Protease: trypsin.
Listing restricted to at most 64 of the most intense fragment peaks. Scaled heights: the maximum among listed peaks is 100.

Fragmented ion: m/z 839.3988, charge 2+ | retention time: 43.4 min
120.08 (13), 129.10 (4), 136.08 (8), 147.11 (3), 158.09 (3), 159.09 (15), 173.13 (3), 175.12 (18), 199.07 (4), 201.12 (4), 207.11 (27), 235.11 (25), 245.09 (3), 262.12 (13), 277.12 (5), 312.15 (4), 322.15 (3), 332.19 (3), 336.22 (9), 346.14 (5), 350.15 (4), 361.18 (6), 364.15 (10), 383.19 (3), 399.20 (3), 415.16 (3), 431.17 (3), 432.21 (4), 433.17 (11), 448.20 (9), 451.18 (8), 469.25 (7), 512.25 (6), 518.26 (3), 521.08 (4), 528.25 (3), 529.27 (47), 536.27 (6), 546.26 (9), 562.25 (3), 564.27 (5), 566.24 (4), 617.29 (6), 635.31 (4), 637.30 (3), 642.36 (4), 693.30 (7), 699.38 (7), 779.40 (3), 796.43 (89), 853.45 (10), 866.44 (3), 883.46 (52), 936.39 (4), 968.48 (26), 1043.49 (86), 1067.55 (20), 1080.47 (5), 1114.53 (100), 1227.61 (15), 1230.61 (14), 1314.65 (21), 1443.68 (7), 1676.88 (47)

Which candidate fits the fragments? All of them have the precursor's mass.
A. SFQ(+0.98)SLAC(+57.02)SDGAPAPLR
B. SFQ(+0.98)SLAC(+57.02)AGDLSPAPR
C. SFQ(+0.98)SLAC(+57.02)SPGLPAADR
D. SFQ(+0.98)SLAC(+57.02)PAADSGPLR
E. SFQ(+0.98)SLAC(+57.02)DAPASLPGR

Pick C, SFQ(+0.98)SLAC(+57.02)SPGLPAADR. How many b and y ions does each candidate match? 13 for A, 12 for B, 16 for C, 12 for D and 12 for E.

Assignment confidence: 0.99
Ions assigned: 175.12 y1, 361.18 y3, 529.27 y5, 642.36 y6, 699.38 y7, 796.43 y8, 883.46 y9, 1043.49 y10, 1114.53 y11, 1227.61 y12, 1314.65 y13, 1443.68 y14, 235.11 b2, 364.15 b3, 451.18 b4, 635.31 b6, 158.09 y1-NH3, 512.25 y5-NH3, 779.40 y8-NH3, 866.44 y9-NH3, 346.14 b3-H2O, 433.17 b4-H2O, 546.26 b5-H2O, 617.29 b6-H2O, 207.11 a2, 173.13 internal-SL-CO, 201.12 internal-SL, 277.12 internal-FQ(+0.98), 120.08 F immonium